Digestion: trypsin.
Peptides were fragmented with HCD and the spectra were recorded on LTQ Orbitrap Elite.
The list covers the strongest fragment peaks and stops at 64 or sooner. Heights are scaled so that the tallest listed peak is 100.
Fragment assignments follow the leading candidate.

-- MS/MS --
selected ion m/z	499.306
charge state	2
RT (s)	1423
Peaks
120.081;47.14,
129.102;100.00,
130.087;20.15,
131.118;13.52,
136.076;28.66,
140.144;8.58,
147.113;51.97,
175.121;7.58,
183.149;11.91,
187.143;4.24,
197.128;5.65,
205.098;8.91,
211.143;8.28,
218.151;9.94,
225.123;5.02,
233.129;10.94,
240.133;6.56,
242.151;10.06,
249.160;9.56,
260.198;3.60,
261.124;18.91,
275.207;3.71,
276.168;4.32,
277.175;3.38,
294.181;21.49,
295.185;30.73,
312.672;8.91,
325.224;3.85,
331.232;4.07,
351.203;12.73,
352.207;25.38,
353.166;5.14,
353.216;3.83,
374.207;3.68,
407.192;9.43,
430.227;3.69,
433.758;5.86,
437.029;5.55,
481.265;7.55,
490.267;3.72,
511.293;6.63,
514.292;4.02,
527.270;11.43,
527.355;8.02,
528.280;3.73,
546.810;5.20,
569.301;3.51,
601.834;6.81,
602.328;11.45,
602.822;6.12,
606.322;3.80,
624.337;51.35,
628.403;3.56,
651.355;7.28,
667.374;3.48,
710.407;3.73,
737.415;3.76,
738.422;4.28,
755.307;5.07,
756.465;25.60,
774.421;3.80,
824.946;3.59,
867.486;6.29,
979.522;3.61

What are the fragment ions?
[(147.113, "y1 +K"), (260.198, "y2 +I"), (331.232, "y3 +A"), (527.355, "y5 +PV"), (628.403, "y6 +T"), (756.465, "y8 +GA"), (242.151, "b2 +LQ"), (667.374, "b7"), (738.422, "b8 +A"), (129.102, "y1-H2O"), (130.087, "y1-NH3"), (867.486, "y9-NH3"), (433.758, "y9-H2O^2"), (225.123, "b2-NH3")]

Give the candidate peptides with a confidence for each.
#1 LQGATPVAIK | very high

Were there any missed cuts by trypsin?
Zero missed sites.

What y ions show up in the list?
y1, y2, y3, y5, y6 and y8.